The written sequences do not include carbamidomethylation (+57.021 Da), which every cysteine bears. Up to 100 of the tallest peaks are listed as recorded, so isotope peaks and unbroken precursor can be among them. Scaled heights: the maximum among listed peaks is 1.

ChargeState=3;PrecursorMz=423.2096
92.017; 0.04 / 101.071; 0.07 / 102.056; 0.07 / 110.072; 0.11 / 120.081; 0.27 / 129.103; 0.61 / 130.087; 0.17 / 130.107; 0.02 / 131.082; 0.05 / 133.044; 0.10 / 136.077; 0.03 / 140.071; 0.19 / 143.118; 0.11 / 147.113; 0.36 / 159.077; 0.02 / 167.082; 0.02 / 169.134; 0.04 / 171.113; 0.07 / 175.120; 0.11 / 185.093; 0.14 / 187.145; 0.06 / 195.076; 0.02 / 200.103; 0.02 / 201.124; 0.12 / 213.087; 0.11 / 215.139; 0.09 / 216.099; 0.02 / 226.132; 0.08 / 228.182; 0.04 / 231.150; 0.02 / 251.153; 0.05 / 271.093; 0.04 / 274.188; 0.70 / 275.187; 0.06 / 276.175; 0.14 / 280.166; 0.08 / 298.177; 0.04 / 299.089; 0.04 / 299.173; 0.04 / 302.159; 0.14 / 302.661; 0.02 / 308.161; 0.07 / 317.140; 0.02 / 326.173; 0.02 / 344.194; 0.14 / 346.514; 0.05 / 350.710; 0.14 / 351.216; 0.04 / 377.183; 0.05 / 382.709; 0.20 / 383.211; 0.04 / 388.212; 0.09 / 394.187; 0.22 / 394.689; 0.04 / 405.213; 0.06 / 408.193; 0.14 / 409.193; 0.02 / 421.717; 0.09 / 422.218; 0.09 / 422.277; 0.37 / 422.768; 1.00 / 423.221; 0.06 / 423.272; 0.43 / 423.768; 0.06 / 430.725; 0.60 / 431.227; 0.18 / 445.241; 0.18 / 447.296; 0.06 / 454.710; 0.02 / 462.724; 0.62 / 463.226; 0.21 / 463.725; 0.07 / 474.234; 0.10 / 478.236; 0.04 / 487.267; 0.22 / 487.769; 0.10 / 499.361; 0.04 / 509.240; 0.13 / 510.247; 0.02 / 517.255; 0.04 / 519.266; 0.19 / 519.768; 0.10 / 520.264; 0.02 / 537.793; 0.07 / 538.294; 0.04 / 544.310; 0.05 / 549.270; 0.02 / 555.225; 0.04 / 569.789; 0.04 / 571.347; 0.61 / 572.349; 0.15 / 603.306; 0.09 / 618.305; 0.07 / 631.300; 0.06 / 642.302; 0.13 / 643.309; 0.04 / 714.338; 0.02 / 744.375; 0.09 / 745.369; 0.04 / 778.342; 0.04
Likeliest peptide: ETICRVTGGM[Oxidation]K - confident
Matched intensity: 42% | Bond coverage: 7 of 10 | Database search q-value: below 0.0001 | Observed mass: 1266.607 Da
Fragment ions:
  462.724 y8++
  129.103 y1-H2O
  430.725 y8-CH4SO++
  147.113 y1
  487.267 y9-CH4SO++
  463.226 y8++ isotope
  382.709 y7++
  519.266 y9++
  445.241 y5-CH4SO
  431.227 y8-CH4SO++ isotope
  130.087 y1-NH3
  350.710 y7-CH4SO++
  408.193 y4
  344.194 y4-CH4SO
  642.302 b5-H2O
  509.240 y5
  213.087 b2-H2O
  133.044 C(cam) immonium
  519.768 y9++ isotope
  487.769 y9-CH4SO++ isotope
  102.056 a1
  537.793 y10-CH4SO++
  463.725 y8++ 2nd isotope
  544.310 y6-CH4SO
  346.514 y9+++
  383.211 y7++ isotope
  538.294 y10-CH4SO++ isotope
  643.309 b5-H2O isotope
  517.255 int(CRVT)
  569.789 y10++
  216.099 int(TGG)
  326.173 b3-H2O
  130.107 y1-H2O isotope
  409.193 y4 isotope
  510.247 y5 isotope

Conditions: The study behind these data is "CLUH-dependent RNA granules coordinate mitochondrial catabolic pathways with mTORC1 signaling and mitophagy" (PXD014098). The origin of the sample is Mus musculus. The sample: material: primary hepatocytes; genotype: liver-specific Cluh knockout. Digest: trypsin. The measurements used Q Exactive as the mass spectrometer and HCD for fragmentation.